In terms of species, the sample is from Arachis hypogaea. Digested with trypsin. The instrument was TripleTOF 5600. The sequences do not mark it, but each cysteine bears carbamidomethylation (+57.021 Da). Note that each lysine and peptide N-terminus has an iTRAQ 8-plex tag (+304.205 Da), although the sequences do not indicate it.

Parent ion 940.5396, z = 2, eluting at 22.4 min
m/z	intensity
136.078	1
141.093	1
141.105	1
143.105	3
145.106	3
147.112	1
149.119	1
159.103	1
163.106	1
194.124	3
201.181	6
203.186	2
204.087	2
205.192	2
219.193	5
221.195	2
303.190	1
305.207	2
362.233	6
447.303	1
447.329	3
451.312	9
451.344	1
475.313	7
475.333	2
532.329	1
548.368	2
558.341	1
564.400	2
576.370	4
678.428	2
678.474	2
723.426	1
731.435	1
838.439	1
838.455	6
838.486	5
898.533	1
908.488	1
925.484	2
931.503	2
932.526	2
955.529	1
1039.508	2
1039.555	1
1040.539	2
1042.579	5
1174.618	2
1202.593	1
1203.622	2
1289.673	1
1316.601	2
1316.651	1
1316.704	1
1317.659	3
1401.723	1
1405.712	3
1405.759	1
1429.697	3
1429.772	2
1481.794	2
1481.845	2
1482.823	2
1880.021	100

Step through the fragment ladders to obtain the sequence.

The precursor is at m/z 940.5396, its charge is 2+, and its neutral mass is 1879.065 Da.

y ions in order from the C-terminus, measured from water plus a proton (19.018):
y1 451.312: +432.294 = K(+304.21)
y2 564.400: +113.088 = L/I
y3 678.428: +114.028 = N
y? 898.533: +220.105 = a gap, left open
y? 1042.579: +144.046 = possibly G + S (order not shown)
y? 1405.712: +363.133 = a gap, left open
Delta mass, final y ion to intact peptide (MH+): 474.36 = a gap, left open

With a proton (1.007) as the starting point, the b ladder from the N-terminus reads:
b1 362.233: +361.226 = G with the terminal +304.21
b2 475.313: +113.080 = L/I
b3 576.370: +101.057 = T
b4 723.426: +147.056 = F
b5 838.455: +115.029 = D
b6 925.484: +87.029 = S
b? 1202.593: +277.109 = possibly N + Y (order not shown)
b? 1316.651: +114.058 = N
Spacing between the final b ion and MH+ minus water: 545.41 = a gap, left open

b 925.484 plus y 898.533 differs from the neutral mass plus two protons by 57.06 = G

So far the sequence reads GLTFDSG[220.105]NLK, with masses in place of the unread parts. Each L may be isoleucine.

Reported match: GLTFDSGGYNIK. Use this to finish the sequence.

220.105: GY, 220.085 by calculation
Whole peptide: calculated 1879.030 Da, measured 1879.065.

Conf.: very high, 99%
Peak annotations: 136.078 -> Imm-Y | 362.233 -> b1 | 447.329 -> a2 | 451.312 -> y1 | 475.313 -> b2 | 548.368 -> a3 | 564.400 -> y2 | 576.370 -> b3 | 678.428 -> y3 | 723.426 -> b4 | 838.455 -> b5 | 898.533 -> y5 | 925.484 -> b6 | 931.503 -> prec-H2O++ | 955.529 -> y6 | 1039.555 -> b8 | 1042.579 -> y7 | 1202.593 -> b9 | 1316.651 -> b10 | 1401.723 -> a11 | 1405.712 -> y10 | 1429.697 -> b11 | 1880.021 -> prec